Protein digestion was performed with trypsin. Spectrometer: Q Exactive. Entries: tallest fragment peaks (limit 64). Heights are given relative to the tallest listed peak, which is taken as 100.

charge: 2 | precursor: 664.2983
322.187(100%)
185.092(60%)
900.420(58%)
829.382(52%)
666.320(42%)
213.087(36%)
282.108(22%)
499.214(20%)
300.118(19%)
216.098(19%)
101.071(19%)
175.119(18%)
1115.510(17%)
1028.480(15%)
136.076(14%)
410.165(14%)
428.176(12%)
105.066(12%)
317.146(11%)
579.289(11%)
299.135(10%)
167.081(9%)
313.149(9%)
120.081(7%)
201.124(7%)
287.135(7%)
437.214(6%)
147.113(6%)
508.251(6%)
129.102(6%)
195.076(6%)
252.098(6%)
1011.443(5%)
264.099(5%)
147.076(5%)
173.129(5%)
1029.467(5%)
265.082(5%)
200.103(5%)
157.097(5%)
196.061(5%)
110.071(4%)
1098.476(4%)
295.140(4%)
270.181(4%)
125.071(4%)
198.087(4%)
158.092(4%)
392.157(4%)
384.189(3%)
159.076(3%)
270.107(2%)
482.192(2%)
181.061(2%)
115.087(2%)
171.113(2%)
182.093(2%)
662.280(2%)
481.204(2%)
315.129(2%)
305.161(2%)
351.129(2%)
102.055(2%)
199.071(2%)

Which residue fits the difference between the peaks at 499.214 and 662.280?
Gap: 163.066 | Match: tyrosine (Y) | Residue mass: 163.063

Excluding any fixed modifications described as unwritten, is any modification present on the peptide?
No modifications to list.

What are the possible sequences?
* DPSQAYSAADFR - almost certain, 99%

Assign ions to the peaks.
m/z 101.07: imm. Q
m/z 120.08: imm. F
m/z 136.08: imm. Y
m/z 158.09: y(1)-NH3
m/z 159.08: int. SA
m/z 175.12: y(1)
m/z 185.09: a(2)
m/z 195.08: b(2)-H2O
m/z 198.09: int. SQ-H2O
m/z 200.10: int. QA
m/z 213.09: b(2)
m/z 216.10: int. SQ
m/z 282.11: b(3)-H2O
m/z 287.14: int. SQA
m/z 295.14: int. PSQ-H2O
m/z 300.12: b(3)
m/z 305.16: y(2)-NH3
m/z 313.15: int. PSQ
m/z 322.19: y(2)
m/z 384.19: int. PSQA
m/z 410.17: b(4)-H2O
m/z 428.18: b(4)
m/z 437.21: y(3)
m/z 481.20: b(5)-H2O
m/z 482.19: b(5)-NH3
m/z 499.21: b(5)
m/z 508.25: y(4)
m/z 579.29: y(5)
m/z 662.28: b(6)
m/z 666.32: y(6)
m/z 829.38: y(7)
m/z 900.42: y(8)
m/z 1011.44: y(9)-NH3
m/z 1028.48: y(9)
m/z 1098.48: y(10)-NH3
m/z 1115.51: y(10)